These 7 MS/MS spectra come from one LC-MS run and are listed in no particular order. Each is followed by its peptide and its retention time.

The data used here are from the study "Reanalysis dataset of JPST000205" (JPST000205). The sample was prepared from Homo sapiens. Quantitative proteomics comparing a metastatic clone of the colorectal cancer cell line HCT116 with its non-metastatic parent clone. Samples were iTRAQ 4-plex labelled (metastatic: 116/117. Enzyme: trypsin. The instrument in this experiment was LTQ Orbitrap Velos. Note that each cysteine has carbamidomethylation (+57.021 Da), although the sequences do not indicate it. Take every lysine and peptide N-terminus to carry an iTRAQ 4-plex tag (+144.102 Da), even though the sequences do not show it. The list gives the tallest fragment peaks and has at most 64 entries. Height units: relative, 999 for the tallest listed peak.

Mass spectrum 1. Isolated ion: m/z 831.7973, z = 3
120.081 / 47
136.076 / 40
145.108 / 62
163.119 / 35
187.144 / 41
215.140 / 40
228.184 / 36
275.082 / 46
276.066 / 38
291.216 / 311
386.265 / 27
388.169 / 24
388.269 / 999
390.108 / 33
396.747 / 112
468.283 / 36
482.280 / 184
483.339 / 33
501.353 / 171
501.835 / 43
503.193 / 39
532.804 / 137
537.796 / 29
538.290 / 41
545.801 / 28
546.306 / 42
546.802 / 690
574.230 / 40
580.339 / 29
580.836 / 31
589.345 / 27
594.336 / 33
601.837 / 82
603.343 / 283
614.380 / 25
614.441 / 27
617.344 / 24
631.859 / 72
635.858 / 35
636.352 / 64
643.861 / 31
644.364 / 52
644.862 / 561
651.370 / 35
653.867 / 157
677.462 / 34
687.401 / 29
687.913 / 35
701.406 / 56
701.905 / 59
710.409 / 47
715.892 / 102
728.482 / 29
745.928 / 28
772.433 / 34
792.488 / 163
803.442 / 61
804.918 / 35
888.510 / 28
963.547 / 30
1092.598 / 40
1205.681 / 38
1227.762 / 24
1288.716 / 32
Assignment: KFLDGNELTLADCNLLPK (very high)
Peak assignments: 120.081: immonium F; 145.108: tag ion; 187.144: internal-LT-CO; 215.140: internal-LT; 275.082: internal-CN; 276.066: internal-DC; 291.216: y1; 388.269: y2; 390.108: internal-DCN; 396.747: b4 2+; 482.280: b6 2+; 483.339: y3-H2O; 501.353: y3; 503.193: internal-DCNL; 537.796: y8 2+; 538.290: b7-NH3 2+; 546.802: b7 2+; 594.336: y9 2+; 603.343: b8 2+; 614.441: y4; 635.858: y10-H2O 2+; 644.862: y10 2+; 653.867: b9 2+; 677.462: b3; 701.406: y11 2+; 701.905: y11 2+ isotope; 710.409: b10 2+; 728.482: y5; 745.928: b11 2+; 792.488: b4; 803.442: b12 2+; 888.510: y6; 963.547: b6; 1092.598: b7; 1205.681: b8; 1288.716: y10
Recorded at 92.9 min

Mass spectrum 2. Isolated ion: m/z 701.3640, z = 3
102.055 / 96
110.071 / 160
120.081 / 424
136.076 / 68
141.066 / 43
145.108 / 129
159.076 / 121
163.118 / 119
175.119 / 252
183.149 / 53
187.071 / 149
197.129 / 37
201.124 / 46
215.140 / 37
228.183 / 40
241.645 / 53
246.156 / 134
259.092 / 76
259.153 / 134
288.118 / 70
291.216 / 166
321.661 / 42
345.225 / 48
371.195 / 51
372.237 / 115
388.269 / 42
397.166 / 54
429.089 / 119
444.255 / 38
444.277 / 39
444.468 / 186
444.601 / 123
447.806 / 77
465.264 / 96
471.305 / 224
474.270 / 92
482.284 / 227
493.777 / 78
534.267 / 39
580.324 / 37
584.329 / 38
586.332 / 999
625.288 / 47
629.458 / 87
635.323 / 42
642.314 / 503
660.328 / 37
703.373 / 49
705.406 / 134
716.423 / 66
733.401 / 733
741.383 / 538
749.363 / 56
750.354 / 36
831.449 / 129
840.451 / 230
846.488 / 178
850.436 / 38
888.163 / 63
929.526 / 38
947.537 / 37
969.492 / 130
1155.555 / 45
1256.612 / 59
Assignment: NLVDFLTGEEVVCHVAR (very high)
Peak assignments: 102.055: immonium E; 110.071: immonium H; 120.081: immonium F; 141.066: internal-TG-H2O; 159.076: internal-TG; 175.119: y1; 187.071: internal-GE; 197.129: internal-LT-H2O; 215.140: internal-LT; 241.645: y4 2+; 246.156: y2; 259.092: internal-EE; 259.153: b1; 288.118: internal-TGE; 321.661: y5 2+; 345.225: y3; 371.195: y6 2+; 372.237: b2; 397.166: internal-VCH; 471.305: b3; 482.284: y4; 586.332: b4; 625.288: y5-NH3; 642.314: y5; 705.406: a5; 733.401: b5; 741.383: y6; 840.451: y7; 846.488: b6; 929.526: b7-H2O; 947.537: b7; 969.492: y8; 1155.555: y10; 1256.612: y11
Recorded at 105.7 min

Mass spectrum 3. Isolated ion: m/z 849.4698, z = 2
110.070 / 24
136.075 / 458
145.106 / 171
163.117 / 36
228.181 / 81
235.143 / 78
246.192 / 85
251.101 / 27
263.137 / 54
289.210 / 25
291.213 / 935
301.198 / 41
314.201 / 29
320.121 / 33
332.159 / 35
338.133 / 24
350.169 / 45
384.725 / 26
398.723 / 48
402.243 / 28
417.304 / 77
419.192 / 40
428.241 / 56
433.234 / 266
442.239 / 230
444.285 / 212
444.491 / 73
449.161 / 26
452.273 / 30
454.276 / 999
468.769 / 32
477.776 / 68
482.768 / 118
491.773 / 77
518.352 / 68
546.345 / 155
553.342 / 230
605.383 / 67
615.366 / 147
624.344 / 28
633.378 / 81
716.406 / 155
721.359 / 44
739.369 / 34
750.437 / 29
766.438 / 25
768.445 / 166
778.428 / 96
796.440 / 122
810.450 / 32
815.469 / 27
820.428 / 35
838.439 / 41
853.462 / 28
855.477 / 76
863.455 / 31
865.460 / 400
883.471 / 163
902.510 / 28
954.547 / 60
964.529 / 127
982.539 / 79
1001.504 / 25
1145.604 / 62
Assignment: KESYSVYVYK (very high)
Peak assignments: 136.075: immonium Y; 235.143: internal-VY-CO; 251.101: internal-SY; 263.137: internal-VY; 291.213: y1; 320.121: internal-SYS-H2O; 332.159: internal-YSV-H2O; 338.133: internal-SYS; 350.169: internal-YSV; 417.304: b1; 433.234: b5-H2O 2+; 442.239: b5 2+; 454.276: y2; 482.768: b6-H2O 2+; 491.773: b6 2+; 518.352: a2; 546.345: b2; 553.342: y3; 605.383: a3; 615.366: b3-H2O; 633.378: b3; 716.406: y4; 768.445: a4; 778.428: b4-H2O; 796.440: b4; 815.469: y5; 855.477: a5; 865.460: b5-H2O; 883.471: b5; 902.510: y6; 954.547: a6; 964.529: b6-H2O; 982.539: b6; 1145.604: b7
Recorded at 43.1 min

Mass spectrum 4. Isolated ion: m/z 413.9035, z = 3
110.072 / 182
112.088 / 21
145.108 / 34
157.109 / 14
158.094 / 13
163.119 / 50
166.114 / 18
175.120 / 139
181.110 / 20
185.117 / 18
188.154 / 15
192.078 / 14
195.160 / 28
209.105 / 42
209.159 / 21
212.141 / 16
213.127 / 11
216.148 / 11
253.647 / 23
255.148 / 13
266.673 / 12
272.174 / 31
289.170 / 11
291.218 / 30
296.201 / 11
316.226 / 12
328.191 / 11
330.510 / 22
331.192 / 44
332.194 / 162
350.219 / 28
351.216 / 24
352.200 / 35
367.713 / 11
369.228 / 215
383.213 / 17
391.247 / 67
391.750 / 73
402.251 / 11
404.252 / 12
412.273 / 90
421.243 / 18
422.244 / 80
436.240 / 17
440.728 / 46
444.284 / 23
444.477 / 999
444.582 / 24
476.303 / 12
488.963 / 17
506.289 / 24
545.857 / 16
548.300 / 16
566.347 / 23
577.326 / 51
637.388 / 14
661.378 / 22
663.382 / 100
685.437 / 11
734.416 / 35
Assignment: KMDAHPPR (very high)
Peak assignments: 110.072: immonium H; 112.088: immonium R-NH3; 157.109: y1-H2O; 158.094: y1-NH3; 175.120: y1; 185.117: y3 2+; 209.159: b1 2+; 253.647: y4 2+; 255.148: y2-NH3; 272.174: y2; 289.170: y5 2+; 332.194: b3 2+; 351.216: y3-H2O; 352.200: y3-NH3; 367.713: b4 2+; 369.228: y3; 436.240: b5 2+; 506.289: y4; 577.326: y5; 663.382: b3; 734.416: b4
Recorded at 7.8 min

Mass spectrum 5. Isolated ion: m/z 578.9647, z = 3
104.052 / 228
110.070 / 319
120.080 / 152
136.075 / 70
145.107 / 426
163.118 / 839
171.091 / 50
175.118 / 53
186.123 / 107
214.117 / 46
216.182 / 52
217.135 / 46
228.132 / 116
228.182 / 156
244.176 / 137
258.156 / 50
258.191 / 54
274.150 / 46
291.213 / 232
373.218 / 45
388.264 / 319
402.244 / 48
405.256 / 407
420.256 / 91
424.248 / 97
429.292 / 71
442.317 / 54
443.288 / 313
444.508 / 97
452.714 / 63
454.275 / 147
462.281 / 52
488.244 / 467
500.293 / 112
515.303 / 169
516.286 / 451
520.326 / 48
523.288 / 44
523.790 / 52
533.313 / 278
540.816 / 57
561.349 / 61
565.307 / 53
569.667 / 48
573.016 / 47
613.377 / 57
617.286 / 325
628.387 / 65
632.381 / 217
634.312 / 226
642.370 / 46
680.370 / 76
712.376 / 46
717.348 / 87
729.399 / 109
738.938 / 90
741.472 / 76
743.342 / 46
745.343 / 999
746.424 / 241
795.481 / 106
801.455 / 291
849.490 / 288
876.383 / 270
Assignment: EVDEQMLNVQNK (very high)
Peak assignments: 104.052: immonium M; 145.107: tag ion; 186.123: internal-NV-CO; 214.117: internal-NV; 228.132: internal-LN; 274.150: b1; 291.213: y1; 373.218: b2; 405.256: y2; 488.244: b3; 515.303: y3-H2O; 516.286: y3-NH3; 533.313: y3; 617.286: b4; 632.381: y4; 717.348: a5; 729.399: y5-NH3; 745.343: b5; 746.424: y5; 876.383: b6
Recorded at 50.2 min

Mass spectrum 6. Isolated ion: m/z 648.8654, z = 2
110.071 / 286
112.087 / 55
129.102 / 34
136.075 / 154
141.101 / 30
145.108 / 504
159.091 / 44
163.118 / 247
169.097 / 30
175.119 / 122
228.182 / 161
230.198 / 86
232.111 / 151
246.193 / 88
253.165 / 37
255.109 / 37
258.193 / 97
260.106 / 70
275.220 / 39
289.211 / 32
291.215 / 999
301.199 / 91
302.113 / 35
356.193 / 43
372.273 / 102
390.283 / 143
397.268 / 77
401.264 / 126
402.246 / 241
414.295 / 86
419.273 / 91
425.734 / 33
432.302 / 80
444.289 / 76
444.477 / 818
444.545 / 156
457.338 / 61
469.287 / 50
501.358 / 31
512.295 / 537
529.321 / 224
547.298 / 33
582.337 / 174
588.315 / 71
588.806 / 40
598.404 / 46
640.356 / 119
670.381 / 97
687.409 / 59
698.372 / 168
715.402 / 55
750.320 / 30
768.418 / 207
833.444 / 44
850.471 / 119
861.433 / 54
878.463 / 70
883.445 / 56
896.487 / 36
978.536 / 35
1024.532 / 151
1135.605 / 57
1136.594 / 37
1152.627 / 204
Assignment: IRDWYQK (very high)
Peak assignments: 112.087: immonium R-NH3; 136.075: immonium Y; 145.108: tag ion; 159.091: immonium W; 230.198: a1; 258.193: b1; 291.215: y1; 302.113: internal-DW; 397.268: b2-NH3; 401.264: y2-H2O; 402.246: y2-NH3; 414.295: b2; 419.273: y2; 512.295: b3-NH3; 529.321: b3; 582.337: y3; 640.356: parent-NH3 2+; 687.409: a4; 698.372: b4-NH3; 715.402: b4; 768.418: y4; 850.471: a5; 861.433: b5-NH3; 878.463: b5; 883.445: y5
Recorded at 32.7 min

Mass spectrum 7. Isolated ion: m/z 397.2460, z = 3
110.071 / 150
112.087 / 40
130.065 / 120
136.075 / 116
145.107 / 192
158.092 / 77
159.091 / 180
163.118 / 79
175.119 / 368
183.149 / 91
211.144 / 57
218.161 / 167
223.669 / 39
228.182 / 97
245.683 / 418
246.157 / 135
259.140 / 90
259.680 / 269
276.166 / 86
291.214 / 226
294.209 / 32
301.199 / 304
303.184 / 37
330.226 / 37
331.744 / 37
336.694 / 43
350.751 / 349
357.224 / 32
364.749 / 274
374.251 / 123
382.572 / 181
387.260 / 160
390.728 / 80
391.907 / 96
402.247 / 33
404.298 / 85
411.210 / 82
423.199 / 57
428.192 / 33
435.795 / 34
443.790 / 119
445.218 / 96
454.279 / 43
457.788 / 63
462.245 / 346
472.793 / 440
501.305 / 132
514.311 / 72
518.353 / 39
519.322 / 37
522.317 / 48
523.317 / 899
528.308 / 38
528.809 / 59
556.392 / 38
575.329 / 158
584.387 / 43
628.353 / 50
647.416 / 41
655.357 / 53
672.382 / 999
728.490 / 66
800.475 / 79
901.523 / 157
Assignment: TKPIWTR (very high)
Peak assignments: 112.087: immonium R-NH3; 145.107: tag ion; 158.092: y1-NH3; 159.091: immonium W; 175.119: y1; 183.149: internal-PI-CO; 211.144: internal-PI; 218.161: a1; 246.157: b1; 259.140: y2-NH3; 259.680: b2 2+; 276.166: y2; 336.694: y5 2+; 364.749: b4 2+; 445.218: y3-NH3; 457.788: b5 2+; 462.245: y3; 472.793: y6 2+; 518.353: b2; 575.329: y4; 655.357: y5-NH3; 672.382: y5; 728.490: b4
Recorded at 26.9 min